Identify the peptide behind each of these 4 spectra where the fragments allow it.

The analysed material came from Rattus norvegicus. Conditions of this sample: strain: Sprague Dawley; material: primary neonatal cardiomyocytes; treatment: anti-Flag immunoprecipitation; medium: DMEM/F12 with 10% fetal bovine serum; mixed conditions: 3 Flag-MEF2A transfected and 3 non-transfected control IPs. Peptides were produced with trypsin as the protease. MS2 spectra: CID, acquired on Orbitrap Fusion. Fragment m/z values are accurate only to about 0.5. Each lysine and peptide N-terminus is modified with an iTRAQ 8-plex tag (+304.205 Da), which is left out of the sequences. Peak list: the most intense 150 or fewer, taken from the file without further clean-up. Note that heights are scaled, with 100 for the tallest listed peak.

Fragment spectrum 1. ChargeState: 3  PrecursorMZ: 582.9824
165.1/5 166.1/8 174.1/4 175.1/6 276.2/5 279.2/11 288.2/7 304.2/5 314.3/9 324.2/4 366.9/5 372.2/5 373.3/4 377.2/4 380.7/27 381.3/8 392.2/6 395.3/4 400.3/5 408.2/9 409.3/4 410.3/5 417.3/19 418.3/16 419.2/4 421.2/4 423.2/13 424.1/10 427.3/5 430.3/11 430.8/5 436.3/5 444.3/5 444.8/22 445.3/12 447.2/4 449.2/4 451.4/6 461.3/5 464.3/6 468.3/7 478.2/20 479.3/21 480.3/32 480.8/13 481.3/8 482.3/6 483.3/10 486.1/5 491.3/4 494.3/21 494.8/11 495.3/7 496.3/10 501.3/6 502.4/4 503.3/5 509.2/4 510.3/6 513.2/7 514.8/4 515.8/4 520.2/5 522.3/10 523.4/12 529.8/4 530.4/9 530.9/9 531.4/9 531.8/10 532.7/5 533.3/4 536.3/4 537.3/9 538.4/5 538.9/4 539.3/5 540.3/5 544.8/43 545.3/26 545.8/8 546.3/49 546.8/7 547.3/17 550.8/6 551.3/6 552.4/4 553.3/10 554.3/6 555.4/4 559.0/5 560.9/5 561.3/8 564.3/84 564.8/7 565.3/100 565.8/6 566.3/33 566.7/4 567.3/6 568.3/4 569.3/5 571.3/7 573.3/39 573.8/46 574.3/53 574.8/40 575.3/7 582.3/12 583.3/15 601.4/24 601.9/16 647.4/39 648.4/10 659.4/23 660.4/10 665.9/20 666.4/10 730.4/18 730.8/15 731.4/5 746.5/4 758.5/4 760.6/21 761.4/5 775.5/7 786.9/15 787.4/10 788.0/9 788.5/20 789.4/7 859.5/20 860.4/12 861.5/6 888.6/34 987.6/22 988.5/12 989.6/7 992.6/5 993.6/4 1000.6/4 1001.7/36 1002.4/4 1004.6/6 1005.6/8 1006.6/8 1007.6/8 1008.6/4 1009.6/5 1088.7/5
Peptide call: N(deam)NLLQAELEELR
P(correct): 50%
Competing matches: NN(deam)LLQAELEELR, 40%
The site of the modification is ambiguous.
Precursor neutral mass: 1745.925 Da
Marked peaks for the leading candidate:
mz,ion
546.3,y4+
544.8,b7++
647.4,b3+
888.6,b5+
480.3,b6++
601.4,b8++
659.4,y5+
987.6,y8+
494.3,y8++
760.6,b4+
859.5,y7+
665.9,b9++
788.5,y6+
417.3,y3+
730.4,b10++
786.9,b11++
988.5,y8+ isotope
860.4,y7+ isotope
430.3,y7++
648.4,b3+ isotope
660.4,y5+ isotope
789.4,y6+ isotope
288.2,y2+
175.1,y1+
761.4,b4+ isotope
1088.7,b7+

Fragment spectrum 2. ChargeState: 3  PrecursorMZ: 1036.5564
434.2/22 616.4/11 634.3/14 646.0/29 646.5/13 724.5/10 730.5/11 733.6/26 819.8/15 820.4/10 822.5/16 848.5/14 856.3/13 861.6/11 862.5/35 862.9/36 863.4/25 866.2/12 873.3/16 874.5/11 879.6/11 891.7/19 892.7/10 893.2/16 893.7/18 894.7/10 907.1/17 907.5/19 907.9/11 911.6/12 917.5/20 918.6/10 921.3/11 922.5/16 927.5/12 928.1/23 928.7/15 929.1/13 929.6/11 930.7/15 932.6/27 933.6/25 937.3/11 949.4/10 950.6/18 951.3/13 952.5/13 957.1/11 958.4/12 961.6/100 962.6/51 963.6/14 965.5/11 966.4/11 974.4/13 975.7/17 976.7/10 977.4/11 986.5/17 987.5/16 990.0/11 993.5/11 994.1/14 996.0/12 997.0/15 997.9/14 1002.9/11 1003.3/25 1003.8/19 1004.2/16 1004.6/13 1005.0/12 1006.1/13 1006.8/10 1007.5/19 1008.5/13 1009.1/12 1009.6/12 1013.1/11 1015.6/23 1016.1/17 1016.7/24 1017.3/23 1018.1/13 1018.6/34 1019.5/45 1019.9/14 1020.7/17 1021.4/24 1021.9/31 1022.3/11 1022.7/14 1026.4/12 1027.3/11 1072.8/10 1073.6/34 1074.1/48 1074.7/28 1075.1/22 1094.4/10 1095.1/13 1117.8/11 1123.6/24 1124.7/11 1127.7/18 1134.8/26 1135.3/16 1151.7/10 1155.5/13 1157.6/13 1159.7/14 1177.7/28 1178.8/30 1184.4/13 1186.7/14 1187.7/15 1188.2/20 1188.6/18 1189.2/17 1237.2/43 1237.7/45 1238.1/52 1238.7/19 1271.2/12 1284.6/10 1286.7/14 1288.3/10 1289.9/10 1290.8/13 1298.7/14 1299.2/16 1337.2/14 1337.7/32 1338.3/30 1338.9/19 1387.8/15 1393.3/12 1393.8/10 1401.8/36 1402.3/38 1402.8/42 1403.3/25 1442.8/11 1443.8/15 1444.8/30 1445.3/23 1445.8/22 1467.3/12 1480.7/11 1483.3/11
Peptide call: ETVVEVPQ(deam)VTWEDIGGLEDVKR
P(correct): 80%
Competing matches: ETVVEVPQVTWEDIGGLEDVKR isolated at M+1, 15%
The 1 Da shift has two readings: isotope or deamidation.
Protein: Transitional endoplasmic reticulum ATPase (Vcp, P46462)
Taxon: Rattus norvegicus
Precursor neutral mass: 3106.647 Da
Marked peaks for the leading candidate:
mz,ion
961.6,b6+
1238.1,y19++
962.6,b6+ isotope
1074.1,y16++
862.5,b5+
1337.7,y21++
1177.7,y8+
733.6,b4+
434.2,b1+
1188.2,y18++
950.6,y5+
1187.7,b8+
1387.8,b10+ or y10-H2O+
634.3,b3+
1286.7,b9+
1290.8,y9+
911.6,y13++
1467.3,b21++

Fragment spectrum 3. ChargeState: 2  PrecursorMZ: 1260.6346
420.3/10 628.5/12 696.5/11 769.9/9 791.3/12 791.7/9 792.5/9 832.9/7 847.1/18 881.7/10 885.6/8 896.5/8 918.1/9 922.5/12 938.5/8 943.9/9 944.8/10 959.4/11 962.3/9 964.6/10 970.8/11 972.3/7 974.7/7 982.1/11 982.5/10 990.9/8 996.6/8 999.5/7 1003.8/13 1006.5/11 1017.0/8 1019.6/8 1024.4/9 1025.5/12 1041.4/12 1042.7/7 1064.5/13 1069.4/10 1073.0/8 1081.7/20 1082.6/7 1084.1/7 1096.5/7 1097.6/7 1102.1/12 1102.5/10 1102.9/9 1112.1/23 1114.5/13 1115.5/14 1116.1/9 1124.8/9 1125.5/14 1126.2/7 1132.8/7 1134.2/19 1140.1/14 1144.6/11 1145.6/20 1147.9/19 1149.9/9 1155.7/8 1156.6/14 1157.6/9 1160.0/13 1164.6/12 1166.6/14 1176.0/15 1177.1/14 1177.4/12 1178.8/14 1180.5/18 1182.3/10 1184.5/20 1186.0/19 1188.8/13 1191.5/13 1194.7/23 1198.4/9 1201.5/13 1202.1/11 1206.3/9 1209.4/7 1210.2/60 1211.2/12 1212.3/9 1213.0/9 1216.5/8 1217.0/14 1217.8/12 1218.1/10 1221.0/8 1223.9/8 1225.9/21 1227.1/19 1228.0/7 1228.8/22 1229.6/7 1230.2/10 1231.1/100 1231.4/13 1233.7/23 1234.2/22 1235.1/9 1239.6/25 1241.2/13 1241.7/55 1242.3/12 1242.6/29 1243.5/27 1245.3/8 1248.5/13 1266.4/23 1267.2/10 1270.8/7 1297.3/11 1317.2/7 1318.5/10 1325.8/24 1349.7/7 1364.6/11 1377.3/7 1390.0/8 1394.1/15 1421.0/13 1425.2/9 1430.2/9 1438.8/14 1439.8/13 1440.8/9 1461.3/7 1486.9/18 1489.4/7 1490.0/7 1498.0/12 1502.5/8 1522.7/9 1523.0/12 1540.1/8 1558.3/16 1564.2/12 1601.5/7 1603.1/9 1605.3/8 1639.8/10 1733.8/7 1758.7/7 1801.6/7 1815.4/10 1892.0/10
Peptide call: DLYANTVLSGGTTMYPGIADR isolated at M+1
P(correct): 35%
Competing matches: nothing close
Precursor neutral mass: 2519.255 Da (M+1 peak)
Marked peaks:
mz,ion
1325.8,y13+
1194.7,b8+
1081.7,b7+
1438.8,y14+
1064.5,b7-NH3+
1439.8,y14+ isotope
628.5,y6+
791.3,y7+
922.5,y8+
696.5,b3+
1006.5,y9-NH3+
420.3,b1+
982.5,b6+
964.6,b6-H2O+
1892.0,b15+
1124.8,y10+
1082.6,b7+ isotope

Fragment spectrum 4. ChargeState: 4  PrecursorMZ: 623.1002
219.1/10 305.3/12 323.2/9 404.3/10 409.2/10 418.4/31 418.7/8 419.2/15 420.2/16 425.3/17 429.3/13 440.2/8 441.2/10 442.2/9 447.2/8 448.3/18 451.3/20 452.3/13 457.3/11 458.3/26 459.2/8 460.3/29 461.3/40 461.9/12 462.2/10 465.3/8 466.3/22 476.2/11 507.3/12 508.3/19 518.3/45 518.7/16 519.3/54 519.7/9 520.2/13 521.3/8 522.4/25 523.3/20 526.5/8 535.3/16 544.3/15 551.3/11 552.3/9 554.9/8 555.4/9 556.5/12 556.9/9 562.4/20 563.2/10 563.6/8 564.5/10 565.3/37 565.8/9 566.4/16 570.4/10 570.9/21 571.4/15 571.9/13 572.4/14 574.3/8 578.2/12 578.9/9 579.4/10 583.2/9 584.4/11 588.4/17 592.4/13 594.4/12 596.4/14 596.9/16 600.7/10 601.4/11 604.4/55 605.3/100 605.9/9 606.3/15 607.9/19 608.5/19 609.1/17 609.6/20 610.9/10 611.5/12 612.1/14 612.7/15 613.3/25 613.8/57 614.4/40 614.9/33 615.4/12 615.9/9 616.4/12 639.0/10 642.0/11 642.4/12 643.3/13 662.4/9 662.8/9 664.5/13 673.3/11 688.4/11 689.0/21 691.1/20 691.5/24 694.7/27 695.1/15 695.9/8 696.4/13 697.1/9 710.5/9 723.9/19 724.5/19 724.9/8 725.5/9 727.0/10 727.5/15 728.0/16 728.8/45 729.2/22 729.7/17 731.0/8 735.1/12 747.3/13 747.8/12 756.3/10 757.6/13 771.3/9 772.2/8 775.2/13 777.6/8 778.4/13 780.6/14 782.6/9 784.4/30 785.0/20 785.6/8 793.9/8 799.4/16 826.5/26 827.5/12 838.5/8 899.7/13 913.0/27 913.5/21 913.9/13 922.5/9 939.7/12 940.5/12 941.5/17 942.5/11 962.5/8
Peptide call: IFVGGIKEDTEEHHLR isolated at M+1
P(correct): 98%
Competing matches: nothing close
Mods: only the fixed ones
Bond coverage: 7 of 15
Precursor neutral mass: 2488.372 Da (M+1 peak)
Order not fixed by the main ion series: G4-D9, T10-E11, H14-R16
Marked peaks:
mz,ion
461.3,y7++
565.3,b2+
418.4,b1+
691.5,y5+
562.4,y4+
425.3,y3+
664.5,b3+
899.7,b11++
962.5,y14++